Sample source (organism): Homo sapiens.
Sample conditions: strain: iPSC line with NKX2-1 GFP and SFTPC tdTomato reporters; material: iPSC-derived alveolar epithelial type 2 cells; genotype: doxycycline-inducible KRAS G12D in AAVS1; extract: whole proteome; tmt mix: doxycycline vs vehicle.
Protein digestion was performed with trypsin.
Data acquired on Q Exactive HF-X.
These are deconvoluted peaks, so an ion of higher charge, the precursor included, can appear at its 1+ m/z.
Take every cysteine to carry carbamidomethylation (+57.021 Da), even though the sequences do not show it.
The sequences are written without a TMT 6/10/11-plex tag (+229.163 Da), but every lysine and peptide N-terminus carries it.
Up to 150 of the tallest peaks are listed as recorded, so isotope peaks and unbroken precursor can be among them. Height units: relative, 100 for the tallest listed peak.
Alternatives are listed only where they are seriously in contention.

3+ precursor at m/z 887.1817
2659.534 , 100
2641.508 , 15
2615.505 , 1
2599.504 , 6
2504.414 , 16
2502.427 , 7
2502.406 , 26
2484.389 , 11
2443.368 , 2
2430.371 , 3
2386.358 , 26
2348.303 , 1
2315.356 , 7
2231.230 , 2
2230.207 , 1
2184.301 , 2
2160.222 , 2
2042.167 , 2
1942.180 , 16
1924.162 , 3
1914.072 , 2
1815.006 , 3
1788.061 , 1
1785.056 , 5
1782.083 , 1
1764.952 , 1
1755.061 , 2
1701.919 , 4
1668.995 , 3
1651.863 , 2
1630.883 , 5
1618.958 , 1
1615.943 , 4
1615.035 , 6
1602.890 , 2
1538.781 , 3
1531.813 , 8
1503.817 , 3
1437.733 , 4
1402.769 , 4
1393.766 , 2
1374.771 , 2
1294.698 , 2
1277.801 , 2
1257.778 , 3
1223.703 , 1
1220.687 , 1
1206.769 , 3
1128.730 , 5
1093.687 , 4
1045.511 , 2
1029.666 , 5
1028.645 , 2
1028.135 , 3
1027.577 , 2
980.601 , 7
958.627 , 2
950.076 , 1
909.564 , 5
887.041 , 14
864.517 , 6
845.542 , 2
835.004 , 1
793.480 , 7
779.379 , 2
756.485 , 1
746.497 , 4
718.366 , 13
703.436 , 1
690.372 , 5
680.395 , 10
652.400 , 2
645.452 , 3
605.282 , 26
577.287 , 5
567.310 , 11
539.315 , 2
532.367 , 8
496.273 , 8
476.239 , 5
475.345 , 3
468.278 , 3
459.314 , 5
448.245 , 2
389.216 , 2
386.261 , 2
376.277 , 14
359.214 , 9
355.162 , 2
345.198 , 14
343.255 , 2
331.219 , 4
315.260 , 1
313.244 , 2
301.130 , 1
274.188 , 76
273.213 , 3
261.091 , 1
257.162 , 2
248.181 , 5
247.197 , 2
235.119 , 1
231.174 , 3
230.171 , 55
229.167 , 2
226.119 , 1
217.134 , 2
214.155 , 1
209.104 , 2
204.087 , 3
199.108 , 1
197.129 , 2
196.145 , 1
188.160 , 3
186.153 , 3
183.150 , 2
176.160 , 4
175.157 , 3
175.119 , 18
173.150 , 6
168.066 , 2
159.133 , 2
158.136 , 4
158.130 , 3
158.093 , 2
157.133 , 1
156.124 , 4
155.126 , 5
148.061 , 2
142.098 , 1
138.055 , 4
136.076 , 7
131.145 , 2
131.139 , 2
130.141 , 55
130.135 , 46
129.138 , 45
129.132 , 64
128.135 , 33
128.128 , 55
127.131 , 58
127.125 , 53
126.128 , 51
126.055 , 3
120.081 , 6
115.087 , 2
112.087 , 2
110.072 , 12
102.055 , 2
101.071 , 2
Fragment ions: 175.12 is y1+; 274.19 is y2+; 389.22 is y3+; 845.54 is y5+; 958.63 is y6+; 1029.67 is y7+; 1128.73 is y8+; 1257.78 is y9+; 1615.04 is y10+; 1942.18 is y13+; 1028.14 is y14++; 2184.30 is y15+; 2315.36 is y16+; 345.20 is b1+; 476.24 is b2+; 605.28 is b3+; 718.37 is b4+; 1045.51 is b7+; 1402.77 is b8+; 1531.81 is b9+; 1630.88 is b10+; 1701.92 is b11+; 1815.01 is b12+; 1914.07 is b13+; 2386.36 is b15+; 158.09 is y1-NH3+; 257.16 is y2-NH3+; 1924.16 is y13-H2O+; 448.25 is a2+; 577.29 is a3+; 690.37 is a4+; 1374.77 is a8+; 1503.82 is a9+; 1602.89 is a10+; 2659.53 is prec+; 102.06 is immonium E; 112.09 is immonium R-NH3; 230.17 is cleaved tag; 126.13 is reporter ion; 127.13 is reporter ion; 127.13 is reporter ion; 128.13 is reporter ion; 128.14 is reporter ion; 129.13 is reporter ion; 129.14 is reporter ion; 130.14 is reporter ion; 130.14 is reporter ion; 131.14 is reporter ion; 131.15 is reporter ion; 231.17 is cleaved tag isotope; 1028.65 is y14++ isotope
Rank 1: DMELPTEKEVALVKDVR
How sure: secure, 99%
Elemental formula: C109[13C]12H206N25[15N]3O35S | Precursor mass error: -0.1 ppm | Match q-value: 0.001 | From protein: Microtubule-associated protein 4 (MAP4, P27816) | Protein positions: 305-321 | Species: Homo sapiens